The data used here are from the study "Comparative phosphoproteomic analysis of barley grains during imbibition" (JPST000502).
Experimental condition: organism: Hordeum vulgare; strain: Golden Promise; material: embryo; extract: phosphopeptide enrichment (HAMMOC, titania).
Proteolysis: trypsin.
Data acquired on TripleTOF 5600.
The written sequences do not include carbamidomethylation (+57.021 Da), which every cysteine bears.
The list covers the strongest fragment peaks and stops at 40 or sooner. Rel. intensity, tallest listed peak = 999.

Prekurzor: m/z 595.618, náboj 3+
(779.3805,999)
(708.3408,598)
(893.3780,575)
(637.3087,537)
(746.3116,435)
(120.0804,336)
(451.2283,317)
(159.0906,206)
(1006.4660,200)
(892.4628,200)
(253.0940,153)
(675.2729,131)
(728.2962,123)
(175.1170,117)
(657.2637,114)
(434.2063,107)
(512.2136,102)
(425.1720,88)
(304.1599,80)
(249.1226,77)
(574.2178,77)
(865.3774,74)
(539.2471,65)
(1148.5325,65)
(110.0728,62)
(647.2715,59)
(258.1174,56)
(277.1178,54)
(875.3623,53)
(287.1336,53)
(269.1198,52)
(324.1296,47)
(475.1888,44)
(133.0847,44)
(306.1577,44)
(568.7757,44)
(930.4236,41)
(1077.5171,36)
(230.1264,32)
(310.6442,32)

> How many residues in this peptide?
15 residues long.

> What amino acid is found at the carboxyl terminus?
Arginine, symbol R.

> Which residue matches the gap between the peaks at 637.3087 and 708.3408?
A difference of 71.0321 is observed; it matches alanine (A), residue mass 71.0371.

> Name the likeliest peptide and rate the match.
TAHDSYAFLAAWFER, near certain

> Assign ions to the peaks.
| m/z | ion |
|---|---|
| 175.1170 | y(1) |
| 304.1599 | y(2) |
| 451.2283 | y(3) |
| 637.3087 | y(4) |
| 708.3408 | y(5) |
| 779.3805 | y(6) |
| 892.4628 | y(7) |
| 425.1720 | b(4) |
| 512.2136 | b(5) |
| 675.2729 | b(6) |
| 746.3116 | b(7) |
| 893.3780 | b(8) |
| 1006.4660 | b(9) |
| 1077.5171 | b(10) |
| 539.2471 | b(10)++ |
| 1148.5325 | b(11) |
| 287.1336 | y(2)-NH3 |
| 434.2063 | y(3)-NH3 |
| 310.6442 | y(4)-NH3++ |
| 657.2637 | b(6)-H2O |
| 728.2962 | b(7)-H2O |
| 875.3623 | b(8)-H2O |
| 647.2715 | a(6) |
| 865.3774 | a(8) |
| 249.1226 | int. FE-CO |
| 253.0940 | int. HD |
| 277.1178 | int. FE |
| 324.1296 | int. AHD |
| 110.0728 | imm H |
| 120.0804 | imm F |
| 159.0906 | imm W |

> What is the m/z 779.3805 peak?
Identity of m/z 779.3805: y(6) - the last 6 residues (AAWFER), charge 1+.

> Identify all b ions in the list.
b4, b5, b6, b7, b8, b9, b10 and b11.